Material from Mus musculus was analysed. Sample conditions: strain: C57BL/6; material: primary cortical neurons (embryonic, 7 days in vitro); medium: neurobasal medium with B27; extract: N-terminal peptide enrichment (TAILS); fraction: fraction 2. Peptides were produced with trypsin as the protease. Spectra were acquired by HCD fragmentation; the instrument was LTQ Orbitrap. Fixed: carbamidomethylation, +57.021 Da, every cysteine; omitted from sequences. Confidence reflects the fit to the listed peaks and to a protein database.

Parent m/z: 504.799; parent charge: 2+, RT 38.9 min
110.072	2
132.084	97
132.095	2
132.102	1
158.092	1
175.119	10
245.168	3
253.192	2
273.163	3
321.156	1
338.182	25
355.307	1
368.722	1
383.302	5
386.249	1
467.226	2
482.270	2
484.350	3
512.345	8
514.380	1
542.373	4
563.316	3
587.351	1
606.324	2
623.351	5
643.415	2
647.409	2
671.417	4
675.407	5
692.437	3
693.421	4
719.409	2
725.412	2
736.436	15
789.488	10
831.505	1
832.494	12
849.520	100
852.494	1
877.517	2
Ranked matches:
  (me2)-MIIK(me2)EYR 45%
  (me2)-MLLK(me2)EYR 45%
The I/L forms fit the peaks equally well.
Labelled peaks for the leading candidate:
849.520	y6
132.084	a1
338.182	y2
736.436	y5
832.494	y6-NH3
175.119	y1
512.345	internal IIK(me2)E
623.351	y4
383.302	internal IIK(me2)
542.373	b4
671.417	b5
273.163	b2
245.168	a2
467.226	y3
719.409	y5-NH3
606.324	y4-NH3
368.722	y5²⁺
831.505	y6-H2O
514.380	a4
386.249	b3
158.092	y1-NH3
321.156	y2-NH3